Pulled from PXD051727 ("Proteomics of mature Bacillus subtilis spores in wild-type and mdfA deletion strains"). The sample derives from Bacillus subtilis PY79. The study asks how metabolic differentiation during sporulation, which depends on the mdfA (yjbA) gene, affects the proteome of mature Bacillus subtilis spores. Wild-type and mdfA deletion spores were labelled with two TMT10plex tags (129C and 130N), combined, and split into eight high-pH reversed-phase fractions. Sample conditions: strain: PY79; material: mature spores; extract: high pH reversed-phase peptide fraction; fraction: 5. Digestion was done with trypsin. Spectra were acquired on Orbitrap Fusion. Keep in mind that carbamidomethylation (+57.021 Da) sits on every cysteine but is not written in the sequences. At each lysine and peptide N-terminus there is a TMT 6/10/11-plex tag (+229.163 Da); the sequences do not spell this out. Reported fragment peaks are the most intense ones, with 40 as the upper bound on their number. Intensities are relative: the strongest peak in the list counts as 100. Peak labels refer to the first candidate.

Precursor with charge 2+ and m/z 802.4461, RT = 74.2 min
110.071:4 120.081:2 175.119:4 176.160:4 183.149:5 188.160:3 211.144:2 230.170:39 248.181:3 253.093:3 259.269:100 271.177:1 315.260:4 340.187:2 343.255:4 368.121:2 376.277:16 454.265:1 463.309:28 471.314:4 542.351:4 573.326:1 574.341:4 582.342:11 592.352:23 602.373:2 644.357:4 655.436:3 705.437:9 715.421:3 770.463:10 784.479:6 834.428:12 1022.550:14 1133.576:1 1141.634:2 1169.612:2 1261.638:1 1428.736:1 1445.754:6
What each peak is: 175.119 -> y1+ +R; 582.342 -> y4+ +FFL; 834.428 -> y6+ +HD; 1133.576 -> y9+ +AID; 1261.638 -> y10+ +Q; 343.255 -> b1+ +I; 471.314 -> b2+ +Q; 542.351 -> b3+ +A; 655.436 -> b4+ +I; 770.463 -> b5+ +D; 454.265 -> b6++ +H; 1022.550 -> b7+ +D; 1169.612 -> b8+ +F; 271.177 -> y2-NH3+; 315.260 -> a1+; 368.121 -> internal-DHD; 110.071 -> H immonium; 120.081 -> F immonium; 230.170 -> whole tag
Sequence: IQAIDHDFFLR
Confidence: very low, 35%
Not ruled out: LQAIDHDFFIR - very low, 30%; IQAIDHDFFIR - very low, 30%
Precursor neutral mass: 1602.878 Da